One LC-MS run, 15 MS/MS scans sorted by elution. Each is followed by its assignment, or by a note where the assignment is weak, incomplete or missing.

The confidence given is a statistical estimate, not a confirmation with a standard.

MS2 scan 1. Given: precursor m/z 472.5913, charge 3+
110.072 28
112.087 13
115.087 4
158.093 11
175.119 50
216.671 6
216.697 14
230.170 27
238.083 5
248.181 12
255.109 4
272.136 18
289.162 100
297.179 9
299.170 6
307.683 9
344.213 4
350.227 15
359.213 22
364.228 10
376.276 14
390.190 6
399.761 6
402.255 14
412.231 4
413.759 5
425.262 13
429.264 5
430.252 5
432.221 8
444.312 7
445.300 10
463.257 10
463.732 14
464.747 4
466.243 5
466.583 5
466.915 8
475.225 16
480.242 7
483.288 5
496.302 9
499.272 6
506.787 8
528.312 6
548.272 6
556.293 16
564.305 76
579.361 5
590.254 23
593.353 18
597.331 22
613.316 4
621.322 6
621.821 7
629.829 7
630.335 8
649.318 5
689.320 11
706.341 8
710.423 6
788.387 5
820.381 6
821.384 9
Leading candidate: [+229.1629]-RNNLVDADNR
Est. probability: 0.99
Modified residues: a TMT 6/10/11-plex tag on the N-terminus
Formula: C54[13C]4H99N20[15N]O20
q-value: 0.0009
Ions assigned: {"175.119": "y1", "289.162": "y2", "475.225": "y4", "590.254": "y5", "689.320": "y6", "307.683": "b3++", "364.228": "b4++", "413.759": "b5++", "506.787": "b7++", "564.305": "b8++", "621.322": "b9++", "158.093": "y1-NH3", "272.136": "y2-NH3", "483.288": "b2-NH3", "597.331": "b3-NH3", "299.170": "b3-NH3++", "466.583": "prec-H2O+++", "466.915": "prec-NH3+++", "112.087": "Imm-R-NH3", "230.170": "intact tag", "621.821": "b9++ isotope"}
Another precursor seems to contribute: [+229.1629]-TC[+57.0215]GTGNPAHLR, charge 3, m/z 471.58; its peaks: y3 425.262, y4 496.302, b3 548.272, y5 593.353, b4 649.318, b5 706.341, b6 820.381

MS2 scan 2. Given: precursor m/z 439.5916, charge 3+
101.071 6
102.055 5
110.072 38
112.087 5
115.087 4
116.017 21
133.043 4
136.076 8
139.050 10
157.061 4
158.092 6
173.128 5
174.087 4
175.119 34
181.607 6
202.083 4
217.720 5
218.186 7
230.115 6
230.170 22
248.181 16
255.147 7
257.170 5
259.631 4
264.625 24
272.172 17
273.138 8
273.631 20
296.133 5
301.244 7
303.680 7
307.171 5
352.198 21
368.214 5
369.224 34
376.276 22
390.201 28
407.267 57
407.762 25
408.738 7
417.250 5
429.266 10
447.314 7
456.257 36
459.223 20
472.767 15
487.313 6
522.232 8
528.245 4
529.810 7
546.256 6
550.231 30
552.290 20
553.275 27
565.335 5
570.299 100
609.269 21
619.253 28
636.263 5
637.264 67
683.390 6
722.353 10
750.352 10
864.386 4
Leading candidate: [+229.1629]-AGAPSEGAAK[+229.1629]
Est. probability: 0.90
Modified residues: a TMT 6/10/11-plex tag on the N-terminus and a TMT 6/10/11-plex tag on K10
Formula: C51[13C]8H99N13[15N]2O18
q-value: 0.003
Ions assigned: {"376.276": "y1", "447.314": "y2", "429.266": "b3", "102.055": "Imm-E", "230.170": "intact tag"}
Another precursor seems to contribute: [+229.1629]-C[+57.0215]C[+57.0215]SINSPPR, charge 3, m/z 440.55; its peaks: y1 175.119, y2 272.172, y3 369.224, y4 456.257, b2 550.231, y5 570.299, b3 637.264, b4 750.352, b5 864.386

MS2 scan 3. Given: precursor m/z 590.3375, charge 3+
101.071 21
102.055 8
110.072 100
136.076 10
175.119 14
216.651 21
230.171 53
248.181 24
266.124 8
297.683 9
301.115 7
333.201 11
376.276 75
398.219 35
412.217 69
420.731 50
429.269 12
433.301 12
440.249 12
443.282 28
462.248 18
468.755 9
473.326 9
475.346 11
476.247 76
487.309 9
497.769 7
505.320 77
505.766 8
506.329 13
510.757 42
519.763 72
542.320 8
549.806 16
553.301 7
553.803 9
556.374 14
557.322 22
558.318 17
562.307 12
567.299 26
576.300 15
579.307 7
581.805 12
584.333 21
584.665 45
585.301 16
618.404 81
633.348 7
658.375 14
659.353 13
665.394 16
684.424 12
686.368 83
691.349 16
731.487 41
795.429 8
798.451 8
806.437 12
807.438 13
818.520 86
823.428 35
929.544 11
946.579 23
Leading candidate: [+229.1629]-AQQEHQSLLEK[+229.1629]
Est. probability: 0.99
Modified residues: a TMT 6/10/11-plex tag on the N-terminus and a TMT 6/10/11-plex tag on K11
Formula: C71[13C]8H131N19[15N]2O24
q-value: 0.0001
Ions assigned: {"376.276": "y1", "505.320": "y2", "618.404": "y3", "731.487": "y4", "818.520": "y5", "946.579": "y6", "542.320": "y7++", "429.269": "b2", "557.322": "b3", "686.368": "b4", "823.428": "b5", "412.217": "b5++", "476.247": "b6++", "519.763": "b7++", "576.300": "b8++", "487.309": "y2-H2O", "929.544": "y6-NH3", "510.757": "b7-H2O++", "567.299": "b8-H2O++", "658.375": "a4", "795.429": "a5", "584.333": "prec-H2O+++", "584.665": "prec-NH3+++", "266.124": "int HQ", "101.071": "Imm-Q", "102.055": "Imm-E", "110.072": "Imm-H", "230.171": "intact tag"}

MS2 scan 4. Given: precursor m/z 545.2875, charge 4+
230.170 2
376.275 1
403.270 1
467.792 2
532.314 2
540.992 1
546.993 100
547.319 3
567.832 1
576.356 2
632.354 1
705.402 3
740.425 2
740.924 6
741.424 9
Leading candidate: [+229.1629]-ALGQAASDSSGPEDMK[+229.1629]R
Est. probability: 0.60
Other contenders: none of these (0.40)
Ions assigned: {"230.170": "intact tag"}

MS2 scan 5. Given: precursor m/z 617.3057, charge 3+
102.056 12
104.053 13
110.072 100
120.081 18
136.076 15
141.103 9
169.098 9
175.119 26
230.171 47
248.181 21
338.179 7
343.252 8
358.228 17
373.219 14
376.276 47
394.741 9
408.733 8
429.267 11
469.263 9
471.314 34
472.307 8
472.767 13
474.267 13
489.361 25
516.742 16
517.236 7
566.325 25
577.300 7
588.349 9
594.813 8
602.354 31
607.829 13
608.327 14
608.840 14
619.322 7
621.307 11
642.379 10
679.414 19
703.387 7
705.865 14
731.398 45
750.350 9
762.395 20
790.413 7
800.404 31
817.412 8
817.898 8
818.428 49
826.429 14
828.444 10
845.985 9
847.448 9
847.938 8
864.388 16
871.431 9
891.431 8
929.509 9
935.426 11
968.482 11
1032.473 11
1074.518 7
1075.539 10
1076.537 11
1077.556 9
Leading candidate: [+229.1629]-QLMESPANEM[+15.9949]TPTR
Est. probability: 0.99
Modified residues: a TMT 6/10/11-plex tag on the N-terminus and oxidation on M10
Formula: C73[13C]4H129N20[15N]O27S2
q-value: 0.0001
Ions assigned: {"175.119": "y1", "373.219": "y3", "474.267": "y4", "621.307": "y5", "750.350": "y6", "864.388": "y7", "935.426": "y8", "1032.473": "y9", "516.742": "y9++", "358.228": "b1", "471.314": "b2", "602.354": "b3", "731.398": "b4", "818.428": "b5", "871.431": "y8-CH4SO", "968.482": "y9-CH4SO", "102.056": "Imm-E", "104.053": "Imm-M", "230.171": "intact tag"}

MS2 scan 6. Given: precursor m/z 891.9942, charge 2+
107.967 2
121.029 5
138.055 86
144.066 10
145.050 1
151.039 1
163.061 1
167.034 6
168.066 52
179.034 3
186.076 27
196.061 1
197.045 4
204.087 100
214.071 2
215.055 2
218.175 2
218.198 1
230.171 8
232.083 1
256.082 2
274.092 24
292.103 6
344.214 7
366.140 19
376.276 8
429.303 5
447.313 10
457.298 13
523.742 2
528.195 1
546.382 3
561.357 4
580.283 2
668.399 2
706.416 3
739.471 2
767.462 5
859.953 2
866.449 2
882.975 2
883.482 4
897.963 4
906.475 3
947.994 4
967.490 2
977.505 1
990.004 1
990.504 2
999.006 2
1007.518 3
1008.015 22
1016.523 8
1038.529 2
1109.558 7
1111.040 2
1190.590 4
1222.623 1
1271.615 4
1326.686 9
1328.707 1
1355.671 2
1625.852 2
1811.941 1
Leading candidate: [+229.1629]-NIPNVPENDANK[+229.1629]
Est. probability: 0.85
Other contenders: none of these (0.15)
Modified residues: a TMT 6/10/11-plex tag on the N-terminus and a TMT 6/10/11-plex tag on K12
Formula: C71[13C]8H129N19[15N]2O25
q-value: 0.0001
Ions assigned: {"376.276": "y1", "561.357": "y3", "1016.523": "y7", "1326.686": "y10", "344.214": "b1", "457.298": "b2", "668.399": "b4", "767.462": "b5", "1222.623": "b9", "429.303": "a2", "739.471": "a5", "883.482": "prec-NH3++", "230.171": "intact tag"}

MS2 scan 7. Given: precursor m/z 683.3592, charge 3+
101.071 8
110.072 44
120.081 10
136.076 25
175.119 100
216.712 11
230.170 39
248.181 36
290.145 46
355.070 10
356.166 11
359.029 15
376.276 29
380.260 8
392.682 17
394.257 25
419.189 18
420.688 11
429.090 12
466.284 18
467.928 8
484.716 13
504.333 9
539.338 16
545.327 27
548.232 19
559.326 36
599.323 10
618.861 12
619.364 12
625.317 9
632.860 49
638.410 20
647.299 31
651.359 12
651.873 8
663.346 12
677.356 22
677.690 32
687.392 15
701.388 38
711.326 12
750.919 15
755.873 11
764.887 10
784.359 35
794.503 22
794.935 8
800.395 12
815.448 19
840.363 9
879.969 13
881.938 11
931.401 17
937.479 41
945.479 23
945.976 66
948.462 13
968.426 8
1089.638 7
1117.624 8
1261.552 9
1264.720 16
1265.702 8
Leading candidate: [+229.1629]-K[+229.1629]AESGWFHVEEDR
Est. probability: 0.99
Modified residues: a TMT 6/10/11-plex tag on the N-terminus and a TMT 6/10/11-plex tag on K1
Formula: C86[13C]8H140N22[15N]2O27
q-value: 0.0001
Ions assigned: {"175.119": "y1", "290.145": "y2", "419.189": "y3", "548.232": "y4", "647.299": "y5", "784.359": "y6", "392.682": "y6++", "1261.552": "y10", "394.257": "b3++", "466.284": "b5++", "559.326": "b6++", "1264.720": "b7", "632.860": "b7++", "701.388": "b8++", "750.919": "b9++", "815.448": "b10++", "879.969": "b11++", "937.479": "b12++", "677.356": "prec-H2O+++", "677.690": "prec-NH3+++", "110.072": "Imm-H", "120.081": "Imm-F", "230.170": "intact tag"}

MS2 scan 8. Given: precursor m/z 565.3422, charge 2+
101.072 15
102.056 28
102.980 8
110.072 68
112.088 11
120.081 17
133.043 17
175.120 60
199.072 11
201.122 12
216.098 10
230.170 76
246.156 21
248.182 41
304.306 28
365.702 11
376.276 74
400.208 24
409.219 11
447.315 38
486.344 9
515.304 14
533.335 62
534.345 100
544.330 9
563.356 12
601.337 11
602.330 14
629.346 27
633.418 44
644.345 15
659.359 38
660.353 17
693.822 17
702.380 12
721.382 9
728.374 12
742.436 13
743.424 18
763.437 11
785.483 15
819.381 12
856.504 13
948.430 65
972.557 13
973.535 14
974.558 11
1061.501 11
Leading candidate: [+229.1629]-DAVEVLVR
Est. probability: 0.90
Modified residues: a TMT 6/10/11-plex tag on the N-terminus
Formula: C47[13C]4H89N12[15N]O15
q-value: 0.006
Ions assigned: {"175.120": "y1", "486.344": "y4", "785.483": "y7", "515.304": "b3", "644.345": "b4", "743.424": "b5", "856.504": "b6", "102.056": "Imm-E", "112.088": "Imm-R-NH3", "230.170": "intact tag"}
Another precursor seems to contribute: [+229.1629]-NSLDC[+57.0215]EIVSAK[+229.1629], charge 3, m/z 565.31; its peaks: y1 376.276, y2 447.315, y3 534.345, b3 544.330, y4 633.418, b4 659.359, b6 948.430

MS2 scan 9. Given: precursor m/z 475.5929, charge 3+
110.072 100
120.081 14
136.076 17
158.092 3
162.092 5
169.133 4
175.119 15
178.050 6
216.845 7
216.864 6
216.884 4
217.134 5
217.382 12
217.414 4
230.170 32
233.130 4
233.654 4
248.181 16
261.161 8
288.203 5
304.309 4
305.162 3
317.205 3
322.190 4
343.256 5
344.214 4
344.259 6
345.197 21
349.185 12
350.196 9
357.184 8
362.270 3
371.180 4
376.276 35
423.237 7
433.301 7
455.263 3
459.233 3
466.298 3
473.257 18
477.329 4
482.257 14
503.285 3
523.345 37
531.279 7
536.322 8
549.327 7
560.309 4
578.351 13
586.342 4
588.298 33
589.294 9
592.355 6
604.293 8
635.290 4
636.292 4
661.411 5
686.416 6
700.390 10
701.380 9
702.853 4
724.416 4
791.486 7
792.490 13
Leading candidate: [+229.1629]-NEIDSTLTFR
Est. probability: 0.90
Modified residues: a TMT 6/10/11-plex tag on the N-terminus
Formula: C59[13C]4H102N15[15N]O21
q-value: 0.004
Ions assigned: {"175.119": "y1", "322.190": "y2", "423.237": "y3", "536.322": "y4", "344.214": "b1", "473.257": "b2", "586.342": "b3", "701.380": "b4", "158.092": "y1-NH3", "305.162": "y2-NH3", "120.081": "Imm-F", "230.170": "intact tag"}

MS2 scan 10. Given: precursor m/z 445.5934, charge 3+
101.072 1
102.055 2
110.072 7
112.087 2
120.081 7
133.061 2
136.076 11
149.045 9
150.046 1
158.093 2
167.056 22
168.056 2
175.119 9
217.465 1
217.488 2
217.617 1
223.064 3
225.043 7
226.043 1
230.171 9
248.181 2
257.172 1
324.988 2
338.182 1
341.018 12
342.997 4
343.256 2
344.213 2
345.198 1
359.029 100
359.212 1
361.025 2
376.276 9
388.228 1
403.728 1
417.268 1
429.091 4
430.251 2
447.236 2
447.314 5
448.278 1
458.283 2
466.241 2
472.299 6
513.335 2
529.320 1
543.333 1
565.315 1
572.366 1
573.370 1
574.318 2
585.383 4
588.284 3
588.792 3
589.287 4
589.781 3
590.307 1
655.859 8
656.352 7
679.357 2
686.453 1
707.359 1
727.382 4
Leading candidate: [+229.1629]-LEIANVQYR
Est. probability: 0.90
Modified residues: a TMT 6/10/11-plex tag on the N-terminus
Formula: C57[13C]4H100N15[15N]O17
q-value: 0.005
Ions assigned: {"175.119": "y1", "338.182": "y2", "466.241": "y3", "565.315": "y4", "679.357": "y5", "343.256": "b1", "472.299": "b2", "585.383": "b3", "158.093": "y1-NH3", "101.072": "Imm-Q", "102.055": "Imm-E", "112.087": "Imm-R-NH3", "136.076": "Imm-Y", "230.171": "intact tag"}

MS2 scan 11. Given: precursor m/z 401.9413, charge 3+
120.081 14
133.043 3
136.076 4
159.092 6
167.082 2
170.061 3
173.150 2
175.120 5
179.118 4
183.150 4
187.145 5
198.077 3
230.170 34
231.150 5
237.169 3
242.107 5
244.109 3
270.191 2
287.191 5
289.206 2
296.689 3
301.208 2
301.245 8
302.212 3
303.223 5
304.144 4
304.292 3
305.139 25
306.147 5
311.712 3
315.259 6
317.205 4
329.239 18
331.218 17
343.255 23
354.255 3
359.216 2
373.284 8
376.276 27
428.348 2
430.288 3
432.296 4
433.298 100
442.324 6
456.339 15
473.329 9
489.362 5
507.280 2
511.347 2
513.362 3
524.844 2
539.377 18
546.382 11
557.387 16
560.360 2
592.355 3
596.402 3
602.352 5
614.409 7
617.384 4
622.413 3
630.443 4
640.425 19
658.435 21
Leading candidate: [+229.1629]-LLTTIGK[+229.1629]
Est. probability: 0.90
Other contenders: [+229.1629]-ILTTLGK[+229.1629] (0.05)
These differ only by I and L, which have the same mass.
Modified residues: a TMT 6/10/11-plex tag on the N-terminus and a TMT 6/10/11-plex tag on K7
Formula: C50[13C]8H104N10[15N]2O14
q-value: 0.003
Ions assigned, taking the likeliest candidate: {"376.276": "y1", "433.298": "y2", "546.382": "y3", "343.255": "b1", "456.339": "b2", "557.387": "b3", "658.435": "b4", "539.377": "b3-H2O", "640.425": "b4-H2O", "315.259": "a1", "428.348": "a2", "630.443": "a4", "230.170": "intact tag"}

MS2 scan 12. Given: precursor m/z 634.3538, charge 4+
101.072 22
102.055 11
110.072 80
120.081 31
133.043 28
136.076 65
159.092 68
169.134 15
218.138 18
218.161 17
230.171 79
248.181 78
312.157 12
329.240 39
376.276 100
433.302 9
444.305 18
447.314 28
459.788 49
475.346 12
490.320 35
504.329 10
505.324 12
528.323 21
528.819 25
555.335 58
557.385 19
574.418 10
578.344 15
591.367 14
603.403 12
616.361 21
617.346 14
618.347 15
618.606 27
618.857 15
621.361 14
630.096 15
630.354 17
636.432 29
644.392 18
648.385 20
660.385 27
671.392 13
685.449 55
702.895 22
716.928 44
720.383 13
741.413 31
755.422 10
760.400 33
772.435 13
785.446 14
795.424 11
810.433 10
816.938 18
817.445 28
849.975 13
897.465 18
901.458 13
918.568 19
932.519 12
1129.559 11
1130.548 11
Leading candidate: [+229.1629]-LTLQPVDNSTISLQM[+15.9949]GTNK[+229.1629]
Est. probability: 0.99
Modified residues: a TMT 6/10/11-plex tag on the N-terminus, oxidation on M15 and a TMT 6/10/11-plex tag on K19
Formula: C103[13C]8H190N26[15N]2O36S
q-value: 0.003
Ions assigned: {"376.276": "y1", "490.320": "y2", "591.367": "y3", "648.385": "y4", "795.424": "y5", "444.305": "b2", "557.385": "b3", "685.449": "b4", "630.096": "prec-NH3++++", "101.072": "Imm-Q", "230.171": "intact tag"}

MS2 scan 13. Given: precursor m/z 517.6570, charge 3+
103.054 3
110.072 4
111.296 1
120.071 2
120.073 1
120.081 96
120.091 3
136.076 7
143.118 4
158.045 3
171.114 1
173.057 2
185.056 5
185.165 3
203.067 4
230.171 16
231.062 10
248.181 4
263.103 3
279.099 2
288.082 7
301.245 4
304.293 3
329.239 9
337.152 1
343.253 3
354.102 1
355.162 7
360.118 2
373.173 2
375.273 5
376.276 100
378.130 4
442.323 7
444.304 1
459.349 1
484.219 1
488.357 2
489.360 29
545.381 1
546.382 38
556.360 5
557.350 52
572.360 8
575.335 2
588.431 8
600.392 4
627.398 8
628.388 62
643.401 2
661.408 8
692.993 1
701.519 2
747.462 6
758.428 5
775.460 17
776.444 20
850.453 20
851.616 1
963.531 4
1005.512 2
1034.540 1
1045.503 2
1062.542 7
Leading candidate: [+229.1629]-LTQYDIVIK[+229.1629]
Est. probability: 0.99
Modified residues: a TMT 6/10/11-plex tag on the N-terminus and a TMT 6/10/11-plex tag on K9
Formula: C67[13C]8H125N13[15N]2O19
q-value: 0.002
Ions assigned: {"376.276": "y1", "489.360": "y2", "588.431": "y3", "701.519": "y4", "343.253": "b1", "444.304": "b2", "572.360": "b3", "850.453": "b5", "963.531": "b6", "136.076": "Imm-Y", "230.171": "intact tag"}

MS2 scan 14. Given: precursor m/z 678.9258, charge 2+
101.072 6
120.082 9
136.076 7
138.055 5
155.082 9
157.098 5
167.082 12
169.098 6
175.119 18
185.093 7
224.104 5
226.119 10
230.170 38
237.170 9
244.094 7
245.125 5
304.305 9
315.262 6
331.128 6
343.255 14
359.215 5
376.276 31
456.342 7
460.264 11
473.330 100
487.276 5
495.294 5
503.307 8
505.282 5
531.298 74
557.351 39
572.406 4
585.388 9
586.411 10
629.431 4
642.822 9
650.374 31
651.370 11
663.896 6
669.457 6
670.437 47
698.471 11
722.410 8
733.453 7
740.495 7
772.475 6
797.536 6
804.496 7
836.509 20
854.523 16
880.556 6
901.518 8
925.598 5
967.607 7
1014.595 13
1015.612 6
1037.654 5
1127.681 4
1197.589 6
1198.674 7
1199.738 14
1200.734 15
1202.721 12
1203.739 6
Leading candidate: [+229.1629]-LLEIVQAVSR
Est. probability: 0.90
Modified residues: a TMT 6/10/11-plex tag on the N-terminus
Formula: C58[13C]4H110N15[15N]O17
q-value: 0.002
Ions assigned: {"175.119": "y1", "772.475": "y7", "901.518": "y8", "1014.595": "y9", "343.255": "b1", "456.342": "b2", "585.388": "b3", "698.471": "b4", "797.536": "b5", "925.598": "b6", "245.125": "y2-NH3", "315.262": "a1", "101.072": "Imm-Q", "230.170": "intact tag"}
Another precursor seems to contribute: [+229.1629]-VLDLPSLSSQDPAGPSLAM[+15.9949]LPK[+229.1629], charge 4, m/z 678.39; its peaks: y1 376.276, y2 473.330, b3 557.351, b4 670.437, y4 733.453, y5 804.496, b6 854.523, b7 967.607

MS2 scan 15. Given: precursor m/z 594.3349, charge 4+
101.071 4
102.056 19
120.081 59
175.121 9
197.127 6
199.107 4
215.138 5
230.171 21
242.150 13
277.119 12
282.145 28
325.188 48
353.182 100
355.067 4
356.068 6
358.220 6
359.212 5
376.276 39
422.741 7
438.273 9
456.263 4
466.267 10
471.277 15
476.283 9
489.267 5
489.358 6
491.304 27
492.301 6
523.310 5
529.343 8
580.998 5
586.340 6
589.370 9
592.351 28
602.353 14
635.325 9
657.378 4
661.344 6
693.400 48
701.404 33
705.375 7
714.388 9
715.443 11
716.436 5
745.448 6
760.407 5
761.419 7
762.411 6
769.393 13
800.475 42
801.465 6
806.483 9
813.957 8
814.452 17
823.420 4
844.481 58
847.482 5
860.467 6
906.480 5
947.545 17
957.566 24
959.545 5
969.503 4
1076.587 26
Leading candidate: [+229.1629]-EPPTDVTPTFLTTGVLSTLR
Est. probability: 0.90
Modified residues: a TMT 6/10/11-plex tag on the N-terminus
Formula: C104[13C]4H177N24[15N]O34
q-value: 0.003
Ions assigned: {"175.121": "y1", "476.283": "y4", "589.370": "y5", "745.448": "y7", "947.545": "y9", "359.212": "b1", "456.263": "b2", "769.393": "b5", "969.503": "b7", "102.056": "Imm-E", "120.081": "Imm-F", "230.171": "intact tag"}

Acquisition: Taxonomy: Rattus norvegicus. Adenohypophysis lysed in 8 M urea, reduced, alkylated, trypsin digested, TMT labelled, high-pH reverse-phase fractionated, IMAC phosphopeptide enrichment; EASY-nLC 1200 nanoLC coupled to Q Exactive HF-X, DDA, MaxQuant. Experimental condition: material: adenohypophysis; multiplexed conditions: negative control and GnRH (gonadorelin) treated. Digestion: trypsin. Peptides were fragmented with HCD.